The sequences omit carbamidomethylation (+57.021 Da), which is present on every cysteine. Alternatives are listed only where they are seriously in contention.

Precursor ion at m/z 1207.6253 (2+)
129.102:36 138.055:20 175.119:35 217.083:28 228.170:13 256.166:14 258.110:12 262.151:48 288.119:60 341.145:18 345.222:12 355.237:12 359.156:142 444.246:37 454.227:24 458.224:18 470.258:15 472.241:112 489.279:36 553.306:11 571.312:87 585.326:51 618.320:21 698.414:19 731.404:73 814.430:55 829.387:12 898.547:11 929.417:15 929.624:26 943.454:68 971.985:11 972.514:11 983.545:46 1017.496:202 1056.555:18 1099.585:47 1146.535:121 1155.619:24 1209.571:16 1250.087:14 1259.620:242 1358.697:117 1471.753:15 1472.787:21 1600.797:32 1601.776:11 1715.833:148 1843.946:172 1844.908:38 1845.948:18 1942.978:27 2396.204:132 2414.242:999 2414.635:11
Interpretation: TDAALVKDELVLEGNDLEQVSR
P(correct): 99%
Modified residues: none
Chemical formula: C102H172N28O39
Monoisotopic mass: 2413.2336 Da
Precursor error: +1.0 ppm
Measured neutral mass: 2413.236 Da
Explained peaks:
129.102 36 n/a
138.055 20 n/a
175.119 35 y1
217.083 28 b2
228.170 13 VK internal
256.166 14 AAL internal
258.110 12 EQ internal
262.151 48 y2
288.119 60 b3
341.145 18 b4-H2O
345.222 12 n/a
355.237 12 n/a
359.156 142 b4
444.246 37 a5
454.227 24 b5-H2O
458.224 18 n/a
470.258 15 LEQV internal
472.241 112 b5
489.279 36 y4
553.306 11 b6-H2O
571.312 87 b6
585.326 51 n/a
618.320 21 y5
698.414 19 n/a
731.404 73 y6
814.430 55 b8
829.387 12 n/a
898.547 11 n/a
929.417 15 n/a
929.624 26 n/a
943.454 68 n/a
971.985 11 n/a
972.514 11 n/a
983.545 46 n/a
1017.496 202 y9
1056.555 18 b10
1099.585 47 y20(2+)
1146.535 121 y10
1155.619 24 b11
1209.571 16 n/a
1250.087 14 n/a
1259.620 242 y11
1358.697 117 y12
1471.753 15 y13
1472.787 21 n/a
1600.797 32 y14
1601.776 11 n/a
1715.833 148 y15
1843.946 172 y16
1844.908 38 n/a
1845.948 18 n/a
1942.978 27 y17
2396.204 132 n/a
2414.242 999 precursor
2414.635 11 n/a

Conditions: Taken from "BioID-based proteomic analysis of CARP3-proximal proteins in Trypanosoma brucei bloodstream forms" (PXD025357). Species sampled: Trypanosoma brucei. Recorded for this sample: material: cells; time: bloodstream form. The protein sample was treated with trypsin for digestion. The spectra were recorded on Q Exactive. These are deconvoluted peaks, so an ion of higher charge, the precursor included, can appear at its 1+ m/z.